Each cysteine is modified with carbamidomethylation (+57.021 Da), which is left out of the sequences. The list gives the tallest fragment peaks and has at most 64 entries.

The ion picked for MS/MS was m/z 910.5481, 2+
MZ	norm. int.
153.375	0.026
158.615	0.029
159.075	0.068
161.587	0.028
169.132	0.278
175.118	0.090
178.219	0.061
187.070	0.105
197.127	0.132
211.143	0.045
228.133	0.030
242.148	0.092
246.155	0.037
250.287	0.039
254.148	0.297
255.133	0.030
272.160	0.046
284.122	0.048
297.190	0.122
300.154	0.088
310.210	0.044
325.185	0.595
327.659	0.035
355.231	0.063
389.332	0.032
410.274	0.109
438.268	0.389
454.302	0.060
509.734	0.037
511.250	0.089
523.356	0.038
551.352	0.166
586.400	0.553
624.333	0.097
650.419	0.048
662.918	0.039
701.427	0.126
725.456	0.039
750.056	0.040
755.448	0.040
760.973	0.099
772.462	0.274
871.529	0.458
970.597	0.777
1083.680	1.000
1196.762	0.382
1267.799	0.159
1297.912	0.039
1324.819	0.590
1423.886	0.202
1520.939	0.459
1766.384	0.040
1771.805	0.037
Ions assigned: 175.118 y1 +R | 246.155 y2 +A | 586.400 y5 +KVI | 701.427 y6 +D | 772.462 y7 +A | 871.529 y8 +V | 970.597 y9 +V | 1083.680 y10 +I | 1196.762 y11 +I | 1267.799 y12 +A | 1324.819 y13 +G | 662.918 y13^2 | 1423.886 y14 +V | 1520.939 y15 +P | 760.973 y15^2 | 187.070 b2 +GE | 300.154 b3 +I | 624.333 b7 | 159.075 a2 | 272.160 a3 | 169.132 int. PV-28 | 197.127 int. PV | 211.143 int. IP | 228.133 int. VGA | 242.148 int. GAI | 254.148 int. PVG | 310.210 int. IPV | 325.185 int. PVGA | 355.231 int. GAII | 438.268 int. PVGAI | 551.352 int. PVGAII
Proposed sequence: GEIPVGAIIVVADKVIAR, probability 99%
Molecular formula: C83H146N22O23; Precursor mass error: -6.3 ppm; Explained intensity: 88%; Protein match: tRNA-specific adenosine deaminase (tadA, A5FJQ9); Protein's organism: Flavobacterium johnsoniae; Observed mass: 1819.082 Da; Residues the ladder does not order: G1-E2, K14-I16

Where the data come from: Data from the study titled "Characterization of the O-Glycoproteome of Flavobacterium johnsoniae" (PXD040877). The sample was prepared from Flavobacterium johnsoniae UW101. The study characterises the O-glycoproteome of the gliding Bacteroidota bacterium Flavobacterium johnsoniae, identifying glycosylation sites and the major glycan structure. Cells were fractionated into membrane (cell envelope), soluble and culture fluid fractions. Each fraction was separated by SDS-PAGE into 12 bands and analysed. Experimental condition: strain: UW101; material: soluble fraction; extract: SDS-PAGE gel bands, trypsin digest. Proteolytic enzyme: trypsin. Run on Orbitrap Fusion Lumos.